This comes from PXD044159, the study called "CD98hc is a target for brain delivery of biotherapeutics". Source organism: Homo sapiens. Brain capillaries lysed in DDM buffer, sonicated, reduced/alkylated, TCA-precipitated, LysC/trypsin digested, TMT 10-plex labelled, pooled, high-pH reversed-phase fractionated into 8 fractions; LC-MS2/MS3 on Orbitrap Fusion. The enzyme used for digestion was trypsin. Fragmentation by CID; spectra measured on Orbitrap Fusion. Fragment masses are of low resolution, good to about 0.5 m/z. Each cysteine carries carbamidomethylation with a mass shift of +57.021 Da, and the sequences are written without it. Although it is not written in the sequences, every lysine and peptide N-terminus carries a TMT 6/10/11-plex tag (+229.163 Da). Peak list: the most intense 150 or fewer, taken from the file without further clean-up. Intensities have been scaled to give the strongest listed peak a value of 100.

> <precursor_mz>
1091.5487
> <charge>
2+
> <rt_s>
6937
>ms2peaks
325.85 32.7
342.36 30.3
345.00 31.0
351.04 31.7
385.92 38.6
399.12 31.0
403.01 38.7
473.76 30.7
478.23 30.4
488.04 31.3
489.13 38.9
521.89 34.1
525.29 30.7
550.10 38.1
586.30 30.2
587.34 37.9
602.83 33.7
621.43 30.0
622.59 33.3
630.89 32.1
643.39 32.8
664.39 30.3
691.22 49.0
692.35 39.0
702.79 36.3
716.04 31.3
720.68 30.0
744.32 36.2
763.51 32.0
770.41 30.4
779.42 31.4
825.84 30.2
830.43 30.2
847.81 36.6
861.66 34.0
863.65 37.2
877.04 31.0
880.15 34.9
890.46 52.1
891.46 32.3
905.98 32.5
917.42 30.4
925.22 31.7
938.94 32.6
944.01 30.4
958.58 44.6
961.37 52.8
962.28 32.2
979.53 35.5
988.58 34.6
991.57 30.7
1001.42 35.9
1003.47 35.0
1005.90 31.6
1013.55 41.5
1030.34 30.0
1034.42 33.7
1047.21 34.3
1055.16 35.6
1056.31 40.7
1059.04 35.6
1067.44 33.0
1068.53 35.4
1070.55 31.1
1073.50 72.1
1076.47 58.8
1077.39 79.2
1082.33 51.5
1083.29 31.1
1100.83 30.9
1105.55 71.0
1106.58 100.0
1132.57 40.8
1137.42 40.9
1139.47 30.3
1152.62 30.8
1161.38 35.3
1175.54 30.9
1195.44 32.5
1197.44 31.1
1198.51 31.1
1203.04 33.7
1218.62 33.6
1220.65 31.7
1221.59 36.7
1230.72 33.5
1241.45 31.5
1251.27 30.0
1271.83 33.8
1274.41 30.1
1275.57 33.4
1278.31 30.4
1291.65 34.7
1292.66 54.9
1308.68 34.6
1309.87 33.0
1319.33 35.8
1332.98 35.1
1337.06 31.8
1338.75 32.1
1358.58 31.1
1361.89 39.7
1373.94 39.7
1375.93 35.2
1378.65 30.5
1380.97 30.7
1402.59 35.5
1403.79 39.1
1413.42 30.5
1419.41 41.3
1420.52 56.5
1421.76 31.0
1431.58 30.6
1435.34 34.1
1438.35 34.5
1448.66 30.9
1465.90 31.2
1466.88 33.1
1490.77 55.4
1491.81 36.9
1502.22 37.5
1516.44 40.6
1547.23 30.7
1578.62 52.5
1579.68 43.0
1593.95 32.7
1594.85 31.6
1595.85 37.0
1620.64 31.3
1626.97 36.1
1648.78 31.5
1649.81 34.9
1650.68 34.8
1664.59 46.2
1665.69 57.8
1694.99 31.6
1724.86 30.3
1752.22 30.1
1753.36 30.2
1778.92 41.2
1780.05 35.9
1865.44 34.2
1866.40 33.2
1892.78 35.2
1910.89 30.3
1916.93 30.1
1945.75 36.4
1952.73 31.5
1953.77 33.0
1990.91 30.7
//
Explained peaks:
| m/z | ion |
|---|---|
| 403.01 | y3 |
| 958.58 | y8 |
| 1105.55 | y9 |
| 1220.65 | y10 |
| 1291.65 | y11 |
| 1420.52 | y12 |
| 1578.62 | y14 |
| 1665.69 | y15 |
| 1778.92 | y16 |
| 691.22 | b5 |
| 1077.39 | b9 |
| 1892.78 | b16 |
| 489.13 | a3 |
| 1082.33 | precursor-H2O++ |
| 1780.05 | y16 M+1 |
Peptide call: SSLSSAQ[+0.9840]ADFNQLAELDR [0.70]; or SSLSSAQADFN[+0.9840]QLAELDR [0.05]; or something unlisted [0.25]
The fragments leave the site open.